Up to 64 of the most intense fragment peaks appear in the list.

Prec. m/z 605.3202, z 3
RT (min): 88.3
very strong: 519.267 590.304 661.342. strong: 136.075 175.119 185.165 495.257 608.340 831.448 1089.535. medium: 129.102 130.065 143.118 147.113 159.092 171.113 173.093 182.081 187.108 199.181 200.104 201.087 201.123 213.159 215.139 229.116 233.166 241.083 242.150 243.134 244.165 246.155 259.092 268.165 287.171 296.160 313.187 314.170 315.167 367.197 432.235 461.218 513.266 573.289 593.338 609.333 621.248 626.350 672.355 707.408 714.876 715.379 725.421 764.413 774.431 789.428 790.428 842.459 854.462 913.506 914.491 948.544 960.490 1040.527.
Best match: EALAQIVEEGLAASWAR, 99%
Elemental formula: C80H128N22O26 | Theoretical neutral mass: 1812.9370 Da | Precursor mass error: +1.0 ppm | Bond coverage: 15 of 16 | Protein: Alanine--glyoxylate aminotransferase (103316660, A0A7M7M6E8) | Organism: Nasonia vitripennis | Neutral mass: 1812.939 Da | Order not fixed by the main ion series: E1-A2
Peak identities: 143.118 is internal GL-CO | 159.092 is W immonium | 171.113 is internal GL | 173.093 is a2+ | 175.119 is y1+ | 185.165 is internal IV-CO | 200.104 is internal AQ | 201.087 is b2+ | 213.159 is internal IV | 241.083 is internal EE-H2O | 242.150 is internal QI | 246.155 is y2+ | 259.092 is internal EE | 296.160 is b3-H2O+ | 313.187 is internal LAQ | 314.170 is b3+ | 367.197 is b4-H2O+ | 432.235 is y3+ | 495.257 is b5-H2O+ | 513.266 is b5+ | 519.267 is y4+ | 590.304 is y5+ | 608.340 is b6-H2O+ | 626.350 is b6+ | 661.342 is y6+ | 707.408 is b7-H2O+ | 715.379 is y13++ | 725.421 is b7+ | 774.431 is y7+ | 831.448 is y8+ | 854.462 is b8+ | 960.490 is y9+ | 1040.527 is b10+ | 1089.535 is y10+
Likely also present: SAGVVAGQEVAAVVAEEPK [z=3] - 147.113 is y1+ | 244.165 is y2+ | 315.167 is b4+ | 573.289 is y5+ | 672.355 is y6+ | 842.459 is y8+

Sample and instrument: organism=Nasonia vitripennis. Protein digestion was performed with trypsin. MS/MS acquired on Q Exactive HF.